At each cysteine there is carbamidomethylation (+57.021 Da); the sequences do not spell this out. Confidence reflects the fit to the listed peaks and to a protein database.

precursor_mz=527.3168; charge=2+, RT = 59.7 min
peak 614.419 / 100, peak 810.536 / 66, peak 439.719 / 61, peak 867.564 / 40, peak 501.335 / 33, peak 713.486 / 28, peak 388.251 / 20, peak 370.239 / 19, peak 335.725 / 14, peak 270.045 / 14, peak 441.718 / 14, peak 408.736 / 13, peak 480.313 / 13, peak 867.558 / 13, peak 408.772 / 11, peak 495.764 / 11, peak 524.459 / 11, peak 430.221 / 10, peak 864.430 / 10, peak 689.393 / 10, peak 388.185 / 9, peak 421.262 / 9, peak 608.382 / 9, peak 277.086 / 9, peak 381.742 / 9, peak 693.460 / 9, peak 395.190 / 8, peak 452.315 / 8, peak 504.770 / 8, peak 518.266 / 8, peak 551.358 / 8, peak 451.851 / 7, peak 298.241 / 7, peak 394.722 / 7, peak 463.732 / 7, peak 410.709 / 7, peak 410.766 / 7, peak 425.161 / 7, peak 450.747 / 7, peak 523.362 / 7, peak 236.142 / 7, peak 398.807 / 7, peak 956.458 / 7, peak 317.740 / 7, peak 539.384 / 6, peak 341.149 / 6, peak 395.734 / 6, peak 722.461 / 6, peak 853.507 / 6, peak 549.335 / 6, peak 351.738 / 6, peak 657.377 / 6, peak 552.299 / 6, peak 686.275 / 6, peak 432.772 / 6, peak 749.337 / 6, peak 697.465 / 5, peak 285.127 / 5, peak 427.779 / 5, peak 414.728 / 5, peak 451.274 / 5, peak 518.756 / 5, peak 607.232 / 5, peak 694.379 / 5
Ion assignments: 388.251 is y3 +QIK; 501.335 is y4 +L; 614.419 is y5 +L; 713.486 is y6 +V; 810.536 is y7 +P; 867.564 is y8 +G; 370.239 is y3-H2O
Proposed peptide: DAGPVLLQIK (prob. 99%)
Mods: none
Monoisotopic mass: 1052.6230 Da
Precursor mass error: -3.7 ppm
Intensity explained: 38%
Backbone bonds with an ion: 6 of 9
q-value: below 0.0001
Organism: Bos taurus
Measured neutral mass: 1052.619 Da
Order not fixed by the main ion series: D1-A2, Q8-K10

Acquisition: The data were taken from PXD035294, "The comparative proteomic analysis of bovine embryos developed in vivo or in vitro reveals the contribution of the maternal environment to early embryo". Organism(s): Bos taurus. The sample was digested using trypsin. Mass spectrometer used: timsTOF.